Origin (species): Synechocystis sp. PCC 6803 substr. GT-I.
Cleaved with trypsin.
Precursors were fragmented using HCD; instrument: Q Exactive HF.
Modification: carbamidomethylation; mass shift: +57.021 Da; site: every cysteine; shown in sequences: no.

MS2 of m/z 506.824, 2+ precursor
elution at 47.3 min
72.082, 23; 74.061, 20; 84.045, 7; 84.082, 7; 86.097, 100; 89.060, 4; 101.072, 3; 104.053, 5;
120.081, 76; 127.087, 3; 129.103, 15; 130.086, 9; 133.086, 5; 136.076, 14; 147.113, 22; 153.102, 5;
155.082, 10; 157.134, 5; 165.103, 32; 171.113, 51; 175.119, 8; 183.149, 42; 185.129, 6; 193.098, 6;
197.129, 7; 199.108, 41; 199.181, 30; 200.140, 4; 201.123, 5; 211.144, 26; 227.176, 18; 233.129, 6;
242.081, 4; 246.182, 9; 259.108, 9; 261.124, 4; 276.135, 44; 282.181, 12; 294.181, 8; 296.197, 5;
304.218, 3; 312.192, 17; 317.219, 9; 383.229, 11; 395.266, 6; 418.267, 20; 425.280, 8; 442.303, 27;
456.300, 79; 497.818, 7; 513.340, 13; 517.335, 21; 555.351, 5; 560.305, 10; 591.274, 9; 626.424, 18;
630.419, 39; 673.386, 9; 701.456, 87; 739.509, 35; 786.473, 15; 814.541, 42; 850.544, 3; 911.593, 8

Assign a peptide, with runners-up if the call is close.
1. TPLALVTGLK - 99%

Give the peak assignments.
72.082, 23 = immonium V; 74.061, 20 = a1; 84.045, 7 = ?; 84.082, 7 = immonium K-NH3; 86.097, 100 = immonium L/I; 89.060, 4 = ?; 101.072, 3 = ?; 104.053, 5 = ?;
120.081, 76 = ?; 127.087, 3 = ?; 129.103, 15 = y1-H2O; 130.086, 9 = y1-NH3; 133.086, 5 = ?; 136.076, 14 = ?; 147.113, 22 = y1; 153.102, 5 = ?;
155.082, 10 = ?; 157.134, 5 = internal LA-CO; 165.103, 32 = ?; 171.113, 51 = a2; 175.119, 8 = ?; 183.149, 42 = internal PL-CO; 185.129, 6 = internal LA; 193.098, 6 = ?;
197.129, 7 = ?; 199.108, 41 = b2; 199.181, 30 = ?; 200.140, 4 = ?; 201.123, 5 = internal VT; 211.144, 26 = internal PL; 227.176, 18 = ?; 233.129, 6 = ?;
242.081, 4 = ?; 246.182, 9 = ?; 259.108, 9 = ?; 261.124, 4 = ?; 276.135, 44 = ?; 282.181, 12 = internal PLA; 294.181, 8 = b3-H2O; 296.197, 5 = ?;
304.218, 3 = ?; 312.192, 17 = b3; 317.219, 9 = y3; 383.229, 11 = b4; 395.266, 6 = internal PLAL; 418.267, 20 = y4; 425.280, 8 = ?; 442.303, 27 = ?;
456.300, 79 = y9^2; 497.818, 7 = prec-H2O^2; 513.340, 13 = ?; 517.335, 21 = y5; 555.351, 5 = ?; 560.305, 10 = ?; 591.274, 9 = ?; 626.424, 18 = ?;
630.419, 39 = y6; 673.386, 9 = ?; 701.456, 87 = y7; 739.509, 35 = ?; 786.473, 15 = ?; 814.541, 42 = y8; 850.544, 3 = ?; 911.593, 8 = y9

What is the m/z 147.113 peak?
Peak m/z 147.113 -> y1: the last residue (K), charge 1+.

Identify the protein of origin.
Penicillin-binding protein 1A (ponA, Q55683), residues 161 to 170.

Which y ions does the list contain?
y1, y3, y4, y5, y6, y7, y8 and y9.

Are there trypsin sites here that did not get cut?
Zero missed sites.